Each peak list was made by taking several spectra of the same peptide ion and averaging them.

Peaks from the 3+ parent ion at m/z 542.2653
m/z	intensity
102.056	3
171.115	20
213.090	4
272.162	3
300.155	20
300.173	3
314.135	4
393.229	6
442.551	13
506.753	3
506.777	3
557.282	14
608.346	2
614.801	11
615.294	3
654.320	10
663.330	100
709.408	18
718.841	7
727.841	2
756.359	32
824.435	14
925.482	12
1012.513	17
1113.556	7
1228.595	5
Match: IGEPDTSTDTSKFAR
Confidence: 99%
Explained intensity: 98%
Order not shown by the fragments: S11-K12, F13-R15
Assignments:
663.330 → y12++
756.359 → y14++
171.115 → b2
300.155 → b3
709.408 → y6
1012.513 → y9
824.435 → y7
557.282 → y10++
442.551 → y12+++
925.482 → y8
614.801 → y11++
654.320 → y12-H2O++
1113.556 → y10
718.841 → y13-H2O++
393.229 → y3
1228.595 → y11
314.135 → int(PDT)
213.090 → int(PD)
272.162 → a3
615.294 → y11++ isotope
102.056 → E immonium
506.753 → y9++
608.346 → y5
727.841 → y13++

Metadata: Source organism: Zea mays. Fragmentation technique: CID.